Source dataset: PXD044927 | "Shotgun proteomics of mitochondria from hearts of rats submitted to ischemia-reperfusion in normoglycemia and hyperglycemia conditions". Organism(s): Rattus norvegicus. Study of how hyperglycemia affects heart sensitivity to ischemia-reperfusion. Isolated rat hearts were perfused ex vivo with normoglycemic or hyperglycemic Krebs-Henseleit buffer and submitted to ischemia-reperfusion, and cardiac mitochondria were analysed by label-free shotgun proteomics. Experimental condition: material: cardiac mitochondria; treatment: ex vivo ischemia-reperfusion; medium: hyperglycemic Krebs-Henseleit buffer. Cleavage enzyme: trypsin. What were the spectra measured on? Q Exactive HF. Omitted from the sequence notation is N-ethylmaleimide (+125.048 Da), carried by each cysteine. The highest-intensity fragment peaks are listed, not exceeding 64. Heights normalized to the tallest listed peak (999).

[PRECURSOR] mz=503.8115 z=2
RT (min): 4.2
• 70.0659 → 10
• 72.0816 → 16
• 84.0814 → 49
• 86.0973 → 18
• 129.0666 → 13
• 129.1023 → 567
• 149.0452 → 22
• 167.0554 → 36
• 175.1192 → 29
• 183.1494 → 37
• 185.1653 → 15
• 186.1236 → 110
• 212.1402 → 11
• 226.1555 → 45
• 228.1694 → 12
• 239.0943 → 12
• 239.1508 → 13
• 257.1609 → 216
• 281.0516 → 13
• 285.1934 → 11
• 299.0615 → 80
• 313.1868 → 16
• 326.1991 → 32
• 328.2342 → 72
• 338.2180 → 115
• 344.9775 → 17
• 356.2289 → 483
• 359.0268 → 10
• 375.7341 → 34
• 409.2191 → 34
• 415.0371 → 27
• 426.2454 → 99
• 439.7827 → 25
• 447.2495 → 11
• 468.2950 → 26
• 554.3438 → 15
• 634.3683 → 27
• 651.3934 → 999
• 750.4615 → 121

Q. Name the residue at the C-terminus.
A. That is arginine (R).

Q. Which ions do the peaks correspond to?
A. {"y1+ +R": 175.1192, "y4+ +PGP": 426.2454, "y5+ +K": 554.3438, "y6+ +P": 651.3934, "y6++": 326.1991, "y7+ +V": 750.4615, "y7++": 375.7341, "y8++ +K": 439.7827, "y9++ +G": 468.2950, "b2+ +AG": 129.0666, "b3+ +K": 257.1609, "b4+ +V": 356.2289, "y4-NH3+": 409.2191, "y6-NH3+": 634.3683, "b3-H2O+": 239.1508, "b4-H2O+": 338.2180, "a4+": 328.2342, "int(GK)": 186.1236, "int(PK)": 226.1555, "int(KV)": 228.1694, "int(GKV)": 285.1934, "immonium P": 70.0659, "immonium V": 72.0816, "immonium K-NH3": 84.0814}

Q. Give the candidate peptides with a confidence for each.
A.
#1 AGKVPKPGPR | 0.99

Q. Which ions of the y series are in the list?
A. y1, y4, y5, y6, y7, y8 and y9.

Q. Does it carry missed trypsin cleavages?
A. Missed after K3; count 1.